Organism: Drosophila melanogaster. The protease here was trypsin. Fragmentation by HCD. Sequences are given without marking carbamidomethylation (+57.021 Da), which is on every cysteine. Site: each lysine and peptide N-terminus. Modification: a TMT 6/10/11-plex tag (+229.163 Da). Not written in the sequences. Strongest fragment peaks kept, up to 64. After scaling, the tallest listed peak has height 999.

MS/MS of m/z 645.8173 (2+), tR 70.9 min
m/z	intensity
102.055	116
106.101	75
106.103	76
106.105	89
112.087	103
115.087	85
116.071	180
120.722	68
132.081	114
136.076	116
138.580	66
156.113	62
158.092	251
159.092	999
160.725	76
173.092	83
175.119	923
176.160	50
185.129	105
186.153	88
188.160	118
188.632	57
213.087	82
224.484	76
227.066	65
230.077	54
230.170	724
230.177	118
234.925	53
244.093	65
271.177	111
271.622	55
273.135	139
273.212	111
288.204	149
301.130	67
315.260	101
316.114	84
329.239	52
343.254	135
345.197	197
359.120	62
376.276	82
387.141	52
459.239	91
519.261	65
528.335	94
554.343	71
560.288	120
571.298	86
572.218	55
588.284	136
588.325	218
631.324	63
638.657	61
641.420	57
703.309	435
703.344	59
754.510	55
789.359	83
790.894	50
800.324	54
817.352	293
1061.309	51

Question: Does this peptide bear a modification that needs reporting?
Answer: Nope.

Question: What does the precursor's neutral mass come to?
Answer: Applying (m/z − 1.00728) × 2 yields 1289.620 Da.

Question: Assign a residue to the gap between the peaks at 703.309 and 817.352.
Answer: The gap equals 114.043 and corresponds to asparagine (N), which has a residue mass of 114.043.

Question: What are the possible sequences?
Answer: DNEDNWLR - firm

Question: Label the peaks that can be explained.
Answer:
mz,ion
159.092,immonium W
175.119,y1
230.170,intact tag
703.309,b4
817.352,b5
158.092,y1-NH3
588.325,y4
345.197,b1
288.204,y2
273.135,internal NW-CO
588.284,b3
560.288,a3
102.055,immonium E
271.177,y2-NH3
112.087,immonium R-NH3
459.239,b2
571.298,y4-NH3
789.359,a5
301.130,internal NW
244.093,internal NE
359.120,internal NED
230.077,internal DN
800.324,b5-NH3

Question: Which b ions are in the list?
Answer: b1, b2, b3, b4 and b5.

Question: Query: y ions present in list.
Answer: y1, y2 and y4.

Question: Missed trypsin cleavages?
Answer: There are none.